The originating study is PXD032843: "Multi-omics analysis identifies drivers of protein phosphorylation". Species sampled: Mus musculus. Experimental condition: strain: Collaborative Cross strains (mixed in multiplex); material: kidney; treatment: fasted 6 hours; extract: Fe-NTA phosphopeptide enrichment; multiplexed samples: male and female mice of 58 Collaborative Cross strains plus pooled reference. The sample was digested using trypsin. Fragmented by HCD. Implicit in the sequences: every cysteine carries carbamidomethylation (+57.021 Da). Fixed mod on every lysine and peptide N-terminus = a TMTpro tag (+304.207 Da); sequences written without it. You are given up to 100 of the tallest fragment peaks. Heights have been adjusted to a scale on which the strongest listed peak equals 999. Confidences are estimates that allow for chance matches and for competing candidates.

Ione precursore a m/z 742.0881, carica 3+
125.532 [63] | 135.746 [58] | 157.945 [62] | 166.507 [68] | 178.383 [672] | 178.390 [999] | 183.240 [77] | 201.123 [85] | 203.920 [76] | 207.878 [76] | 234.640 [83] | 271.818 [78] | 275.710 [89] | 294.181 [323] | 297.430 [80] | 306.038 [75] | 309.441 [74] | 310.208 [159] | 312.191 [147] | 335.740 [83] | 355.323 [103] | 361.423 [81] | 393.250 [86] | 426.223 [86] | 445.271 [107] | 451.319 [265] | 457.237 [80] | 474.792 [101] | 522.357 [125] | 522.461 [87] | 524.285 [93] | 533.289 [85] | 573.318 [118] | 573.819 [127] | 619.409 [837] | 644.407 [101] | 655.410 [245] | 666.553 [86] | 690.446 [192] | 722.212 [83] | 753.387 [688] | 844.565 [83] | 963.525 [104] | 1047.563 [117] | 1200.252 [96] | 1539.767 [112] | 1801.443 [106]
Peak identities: y_1 (451.319); y_2 (522.357); y_3 (619.409); y_3^2 (310.208); y_4 (690.446); b_4 (753.387); b_6 (963.525); b_2-H3PO4 (445.271); b_4-H3PO4 (655.410); internal PLT-H2O (294.181); internal PLT (312.191)
Peptide: S(ph)APLPLTVEELAPAK (prob. 0.99)
Mods: phosphorylation on S1
Molecular formula: C86[13C]14H169N18[15N]4O31P
Calculated monoisotopic mass: 2223.2413 Da
Precursor error: +0.5 ppm
Bond coverage: 6 of 14
Protein: MKIAA0670 protein (Acin1, Q80TU6)
Residues: 466-480
Protein's organism: Mus musculus